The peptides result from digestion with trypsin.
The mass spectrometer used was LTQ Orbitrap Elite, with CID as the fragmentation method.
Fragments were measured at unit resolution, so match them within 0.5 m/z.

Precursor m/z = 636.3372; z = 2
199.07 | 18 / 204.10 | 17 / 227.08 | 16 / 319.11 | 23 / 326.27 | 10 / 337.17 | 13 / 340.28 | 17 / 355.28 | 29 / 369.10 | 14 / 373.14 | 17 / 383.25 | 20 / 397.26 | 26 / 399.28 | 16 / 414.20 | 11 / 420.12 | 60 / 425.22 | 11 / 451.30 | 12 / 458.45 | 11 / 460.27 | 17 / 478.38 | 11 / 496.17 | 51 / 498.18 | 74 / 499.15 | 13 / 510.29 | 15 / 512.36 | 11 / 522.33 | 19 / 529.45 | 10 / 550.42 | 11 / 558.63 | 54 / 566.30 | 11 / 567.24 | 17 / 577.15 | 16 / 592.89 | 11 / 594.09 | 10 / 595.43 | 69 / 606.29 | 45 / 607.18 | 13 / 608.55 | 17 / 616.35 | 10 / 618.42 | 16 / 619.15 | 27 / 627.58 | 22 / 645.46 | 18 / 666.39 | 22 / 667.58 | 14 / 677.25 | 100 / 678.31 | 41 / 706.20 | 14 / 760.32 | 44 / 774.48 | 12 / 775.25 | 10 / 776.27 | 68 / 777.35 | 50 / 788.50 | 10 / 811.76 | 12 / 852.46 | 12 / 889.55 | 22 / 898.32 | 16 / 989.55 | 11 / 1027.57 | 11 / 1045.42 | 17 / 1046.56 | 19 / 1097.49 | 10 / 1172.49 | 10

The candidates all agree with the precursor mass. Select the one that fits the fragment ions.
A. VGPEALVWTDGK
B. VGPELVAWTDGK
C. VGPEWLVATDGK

B: VGPELVAWTDGK. Series b and y, matched ions: 11 for A, 14 for B and 8 for C.

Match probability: 99%
Fragment assignments:
y6 677.25
b6 595.43
y7 776.27
y4 420.12
y10++ 558.63
b5 496.17
y5 606.29
y6 isotope 678.31
a4 355.28
y3 319.11
b7 666.39
parent-H2O++ 627.58
y8 889.55
b4 383.25
y2 204.10
y5 isotope 607.18
b8 852.46
b5-H2O 478.38
y11 1172.49
y10-H2O or a11 1097.49